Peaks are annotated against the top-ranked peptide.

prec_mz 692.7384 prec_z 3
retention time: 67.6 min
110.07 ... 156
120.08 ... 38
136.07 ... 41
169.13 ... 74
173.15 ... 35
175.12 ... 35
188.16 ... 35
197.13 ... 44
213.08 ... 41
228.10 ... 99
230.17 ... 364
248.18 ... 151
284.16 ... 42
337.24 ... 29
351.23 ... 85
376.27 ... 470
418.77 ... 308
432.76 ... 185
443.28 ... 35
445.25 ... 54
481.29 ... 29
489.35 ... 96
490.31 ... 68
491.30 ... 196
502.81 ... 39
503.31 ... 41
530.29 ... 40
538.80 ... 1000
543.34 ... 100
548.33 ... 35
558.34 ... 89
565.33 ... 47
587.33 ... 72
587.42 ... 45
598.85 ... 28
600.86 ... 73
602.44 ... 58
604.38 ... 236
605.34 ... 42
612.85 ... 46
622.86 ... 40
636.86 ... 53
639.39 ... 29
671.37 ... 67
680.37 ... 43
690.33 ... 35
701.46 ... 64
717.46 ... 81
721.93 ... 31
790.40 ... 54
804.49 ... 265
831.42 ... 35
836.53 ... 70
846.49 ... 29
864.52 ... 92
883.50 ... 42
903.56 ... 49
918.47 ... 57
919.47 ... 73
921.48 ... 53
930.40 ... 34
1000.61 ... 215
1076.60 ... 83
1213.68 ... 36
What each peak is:
y1 +K(tmt) 376.27
y2 +D 491.30
y3 +I 604.38
y4 +I 717.46
y5 +S 804.49
y6 +V 903.56
y7 +P 1000.61
b1 +(tmt)-K(tmt) 587.42
b2 +N 701.46
b2^2 351.23
b3 +Y 864.52
b3^2 432.76
b4^2 +P 481.29
b5 +D 1076.60
b5^2 538.80
b6^2 +P 587.33
b7^2 +V 636.86
b8^2 +S 680.37
y6-18^2 443.28
b5-17^2 530.29
b8-18^2 671.37
a3 836.53
internal-PV-28 169.13
internal-PV 197.13
internal-PD 213.08
internal-PVS 284.16
imm Y 136.07
tag ion 230.17
Possible peptides:
* (tmt)-K(tmt)NYPDPVSIIDK(tmt) (prob. 99%)
Mods: a TMT 6/10/11-plex tag on the N-terminus, a TMT 6/10/11-plex tag on K1 and a TMT 6/10/11-plex tag on K12
Chemical formula: C87[13C]12H161N18[15N]3O26
Calculated monoisotopic mass: 2075.2235 Da
From protein: Isoleucine--tRNA ligase, cytoplasmic (Iars1, Q8BU30)
Location: 606-617
Protein's organism: Mus musculus

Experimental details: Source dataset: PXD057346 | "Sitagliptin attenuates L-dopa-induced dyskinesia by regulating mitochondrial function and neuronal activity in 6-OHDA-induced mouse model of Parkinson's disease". Sample source (organism): Mus musculus. Experimental condition: run type: fraction series; material: striatum; mixed conditions: vehicle + L-dopa and sitagliptin + L-dopa; fraction: fraction 11. Enzyme used for proteolysis: trypsin. Mass spectrometer: Orbitrap Exploris 240. Fragmentation method: HCD.